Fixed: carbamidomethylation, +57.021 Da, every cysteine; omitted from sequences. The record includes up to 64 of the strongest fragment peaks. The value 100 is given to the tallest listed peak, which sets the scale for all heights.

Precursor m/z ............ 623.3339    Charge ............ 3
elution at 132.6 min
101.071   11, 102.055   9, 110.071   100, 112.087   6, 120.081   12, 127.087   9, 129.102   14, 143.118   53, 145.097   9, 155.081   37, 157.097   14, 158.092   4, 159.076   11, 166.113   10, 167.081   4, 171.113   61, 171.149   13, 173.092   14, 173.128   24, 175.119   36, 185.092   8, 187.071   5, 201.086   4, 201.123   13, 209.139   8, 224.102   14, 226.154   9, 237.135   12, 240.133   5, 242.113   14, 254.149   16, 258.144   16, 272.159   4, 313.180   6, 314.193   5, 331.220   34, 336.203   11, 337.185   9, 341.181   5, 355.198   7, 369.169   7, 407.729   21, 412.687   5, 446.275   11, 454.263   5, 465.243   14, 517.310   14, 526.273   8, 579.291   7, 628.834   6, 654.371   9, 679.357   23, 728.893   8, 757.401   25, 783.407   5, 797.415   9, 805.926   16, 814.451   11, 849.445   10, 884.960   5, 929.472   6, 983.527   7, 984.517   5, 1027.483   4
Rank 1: VASPGVTVIDDGTLPDRR
Certainty: very strong, 99%
PTMs: none; Molecular formula: C79H134N24O28; Calculated mass: 1866.9799 Da; Organism: Bordetella bronchiseptica; Stretches of unproven order: V8-D10, G12-D16
What each peak is: imm R-17 = 112.087, internal-PG-28 = 127.087, internal-GV-28 = 129.102, a2 = 143.118, internal-PG = 155.081, internal-GV = 157.097, y1-17 = 158.092, internal-AS = 159.076, y2^2 = 166.113, internal-SP-18 = 167.081, b2 = 171.113, internal-VT-28 = 173.128, y1 = 175.119, internal-SP = 185.092, internal-VT = 201.123, internal-SPG-18 = 224.102, b3-18 = 240.133, internal-SPG = 242.113, internal-PGV = 254.149, b3 = 258.144, internal-GTL = 272.159, y2-17 = 314.193, y2 = 331.220, b4-18 = 337.185, internal-SPGV = 341.181, b4 = 355.198, y7^2 = 407.729, internal-PGVTV = 454.263, y8^2 = 465.243, y4-17 = 526.273, y11^2 = 628.834, y12^2 = 679.357, y13^2 = 728.893, y14^2 = 757.401, y15^2 = 805.926, y7 = 814.451, y16^2 = 849.445, y17^2 = 884.960, y8 = 929.472, y9-17 = 1027.483
Apparently also in the isolation window: VVHVFTHDSIGLGEDGPTHQSIEHAASLR/5 at m/z 622.71, with b3 = 336.203, y4 = 446.275, y5 = 517.310, y6 = 654.371, y7 = 783.407, y9 = 983.527

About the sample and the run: Sample organism: Bordetella bronchiseptica. Conditions of this sample: material: cells; medium: Stainer-Scholte medium. Enzyme: trypsin. Instrument | Q Exactive.